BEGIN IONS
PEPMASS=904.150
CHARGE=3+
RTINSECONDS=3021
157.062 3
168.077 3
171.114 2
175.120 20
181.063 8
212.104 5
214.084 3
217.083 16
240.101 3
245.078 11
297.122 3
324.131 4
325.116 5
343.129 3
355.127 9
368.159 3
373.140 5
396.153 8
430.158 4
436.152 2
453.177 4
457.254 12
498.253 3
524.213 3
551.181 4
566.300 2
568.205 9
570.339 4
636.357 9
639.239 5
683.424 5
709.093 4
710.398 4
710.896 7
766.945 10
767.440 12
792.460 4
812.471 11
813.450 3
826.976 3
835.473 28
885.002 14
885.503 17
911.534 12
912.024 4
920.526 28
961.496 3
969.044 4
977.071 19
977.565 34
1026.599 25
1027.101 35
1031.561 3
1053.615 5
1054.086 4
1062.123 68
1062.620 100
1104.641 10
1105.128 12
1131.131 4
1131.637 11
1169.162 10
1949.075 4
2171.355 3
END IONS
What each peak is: 175.120 y1, 636.357 y5, 792.460 y6, 710.398 y12++, 766.945 y13++, 835.473 y14++, 885.002 y15++, 920.526 y16++, 977.071 y17++, 1026.599 y18++, 1062.123 y19++, 961.496 y8-NH3, 911.534 y16-H2O++, 912.024 y16-NH3++, 1053.615 y19-NH3++, 1169.162 y21-NH3++, 767.440 y13++ M+1, 885.503 y15++ M+1, 977.565 y17++ M+1, 1027.101 y18++ M+1, 1062.620 y19++ M+1
Sequence: (+42.01)-EQGAC(+57.02)AVLAVHLNTLLGERPVQHR, probability 0.90
PTMs: acetylation on the N-terminus and carbamidomethylation on C5
Molecular formula: C116H192N38O35S
Monoisotopic mass: 2709.4133 Da
Bonds covered: 11 of 23
Taxon: Homo sapiens

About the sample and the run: Organism of origin: Homo sapiens. These are HCD spectra.